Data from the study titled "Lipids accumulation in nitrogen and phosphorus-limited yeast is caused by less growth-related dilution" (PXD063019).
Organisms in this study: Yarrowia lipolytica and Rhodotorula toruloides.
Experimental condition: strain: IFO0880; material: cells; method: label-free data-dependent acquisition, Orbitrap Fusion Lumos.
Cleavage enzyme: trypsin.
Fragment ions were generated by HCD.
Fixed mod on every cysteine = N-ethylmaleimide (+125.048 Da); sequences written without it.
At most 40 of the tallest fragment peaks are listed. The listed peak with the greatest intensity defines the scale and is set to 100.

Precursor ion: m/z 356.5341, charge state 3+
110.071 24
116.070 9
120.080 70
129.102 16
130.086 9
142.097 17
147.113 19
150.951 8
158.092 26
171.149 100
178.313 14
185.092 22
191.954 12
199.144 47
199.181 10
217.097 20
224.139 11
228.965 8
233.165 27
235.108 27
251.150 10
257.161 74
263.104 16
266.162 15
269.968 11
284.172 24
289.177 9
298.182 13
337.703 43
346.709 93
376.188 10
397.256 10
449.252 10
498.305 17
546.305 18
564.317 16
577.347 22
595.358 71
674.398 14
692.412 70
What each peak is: [(110.071, "Imm-H"), (120.080, "Imm-F"), (129.102, "y(1)-H2O+"), (130.086, "y(1)-NH3+"), (147.113, "y(1)+"), (233.165, "a(2)+"), (235.108, "int. FD-CO"), (251.150, "int. LH"), (263.104, "int. FD"), (266.162, "y(2)-H2O+"), (284.172, "y(2)+"), (289.177, "y(5)-H2O++"), (298.182, "y(5)++"), (337.703, "y(6)-H2O++"), (346.709, "y(6)++"), (376.188, "b(3)+"), (397.256, "y(3)+"), (449.252, "int. PTLH"), (498.305, "y(4)+"), (546.305, "int. PPTLH"), (577.347, "y(5)-H2O+"), (595.358, "y(5)+"), (674.398, "y(6)-H2O+"), (692.412, "y(6)+")]
Call: IFDPPTLHK (99%)
Elemental formula: C51H78N12O13
Bonds covered: 6 of 8
Specificity: one end was not made by the enzyme